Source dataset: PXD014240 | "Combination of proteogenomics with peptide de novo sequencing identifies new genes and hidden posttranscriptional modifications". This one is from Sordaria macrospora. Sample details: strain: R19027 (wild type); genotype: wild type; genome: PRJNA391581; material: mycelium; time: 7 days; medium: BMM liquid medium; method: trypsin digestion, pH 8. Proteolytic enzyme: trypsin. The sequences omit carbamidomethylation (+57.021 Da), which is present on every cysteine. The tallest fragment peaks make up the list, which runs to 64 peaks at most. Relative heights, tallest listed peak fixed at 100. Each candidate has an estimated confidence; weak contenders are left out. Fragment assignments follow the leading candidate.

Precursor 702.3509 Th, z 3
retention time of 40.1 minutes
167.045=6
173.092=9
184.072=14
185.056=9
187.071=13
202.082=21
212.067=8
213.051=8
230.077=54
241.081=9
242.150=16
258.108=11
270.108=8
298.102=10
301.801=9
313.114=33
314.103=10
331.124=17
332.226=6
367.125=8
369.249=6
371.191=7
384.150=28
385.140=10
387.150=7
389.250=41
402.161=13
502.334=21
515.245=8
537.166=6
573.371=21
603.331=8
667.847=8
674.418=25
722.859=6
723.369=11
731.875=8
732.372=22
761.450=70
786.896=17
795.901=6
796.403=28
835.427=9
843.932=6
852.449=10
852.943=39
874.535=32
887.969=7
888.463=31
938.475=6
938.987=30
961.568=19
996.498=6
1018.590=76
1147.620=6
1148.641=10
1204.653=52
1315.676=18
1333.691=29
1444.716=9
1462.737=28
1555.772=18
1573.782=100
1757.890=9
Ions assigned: y3+ +GKK 332.226, y4+ +G 389.250, y5+ +L 502.334, y6+ +A 573.371, y7+ +T 674.418, y8+ +S 761.450, y9+ +L 874.535, y10+ +S 961.568, y11+ +G 1018.590, y12+ +E 1147.620, y13+ +G 1204.653, y14+ +E 1333.691, y15+ +E 1462.737, y15++ 731.875, y16++ +Q 795.901, y17++ +L 852.449, y18++ +A 887.969, b2+ +ND 230.077, b3+ +T 331.124, b4+ +A 402.161, b5+ +L 515.245, y14-H2O+ 1315.676, y15-H2O+ 1444.716, y16-NH3+ 1573.782, y16-H2O++ 786.896, y17-NH3++ 843.932, y18-NH3+ 1757.890, b2-H2O+ 212.067, b2-NH3+ 213.051, b3-H2O+ 313.114, b4-H2O+ 384.150, a2+ 202.082, internal TA 173.092, internal EG 187.071, internal LQ 242.150, internal QE 258.108, internal LQE 371.191, internal QEE 387.150
Best hit: NDTALQEEGEGSLSTALGGKK
Confidence: confident
Runners-up: none close
Chemical formula: C86H145N25O36; Monoisotopic mass: 2104.0284 Da; Share of listed intensity explained: 72%; Bond coverage: 17 of 20; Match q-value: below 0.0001; Taxon: Sordaria macrospora; Order not shown by the fragments: N1-D2, G19-K21